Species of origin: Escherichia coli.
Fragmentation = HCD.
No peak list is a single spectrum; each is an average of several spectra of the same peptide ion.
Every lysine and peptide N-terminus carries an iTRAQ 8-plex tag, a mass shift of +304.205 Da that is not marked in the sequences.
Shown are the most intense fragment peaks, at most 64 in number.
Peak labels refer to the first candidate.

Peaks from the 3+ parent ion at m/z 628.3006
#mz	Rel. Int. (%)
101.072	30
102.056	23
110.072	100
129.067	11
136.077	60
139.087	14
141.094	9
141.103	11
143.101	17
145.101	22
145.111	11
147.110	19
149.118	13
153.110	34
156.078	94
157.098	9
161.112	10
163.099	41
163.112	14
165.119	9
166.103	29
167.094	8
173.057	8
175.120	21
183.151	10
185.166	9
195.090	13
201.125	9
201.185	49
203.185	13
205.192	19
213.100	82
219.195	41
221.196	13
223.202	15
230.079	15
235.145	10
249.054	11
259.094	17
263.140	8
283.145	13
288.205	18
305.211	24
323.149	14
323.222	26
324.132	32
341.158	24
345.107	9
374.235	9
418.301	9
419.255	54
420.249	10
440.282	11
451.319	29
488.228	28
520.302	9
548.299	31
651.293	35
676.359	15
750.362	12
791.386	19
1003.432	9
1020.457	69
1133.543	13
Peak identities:
156.078 → y1 +H
213.100 → y2 +G
341.158 → y3 +Q
488.228 → y4 +F
651.293 → y5 +Y
750.362 → y6 +V
419.255 → b1 +N
548.299 → b2 +E
676.359 → b3 +Q
791.386 → b4 +D
1020.457 → b7 +GGD
1133.543 → b8 +L
195.090 → y2-H2O
323.149 → y3-H2O
324.132 → y3-NH3
1003.432 → b7-NH3
520.302 → a2
173.057 → internal-DG
230.079 → internal-DGG
235.145 → internal-VY-CO
263.140 → internal-VY
345.107 → internal-DGGD
101.072 → Q immonium
102.056 → E immonium
110.072 → H immonium
136.077 → Y immonium
305.211 → intact tag
Interpretation: NEQDGGDLVYFQGH (confident, 99%)
PTMs: only the fixed ones
Molecular formula: C75[13C]7H119N22[15N]O28
Calculated monoisotopic mass: 1881.8800 Da
Cleavages seen: 11 of 13
Protein match: Pyruvate dehydrogenase E1 component (aceE, P0AFG8)
Taxon: Escherichia coli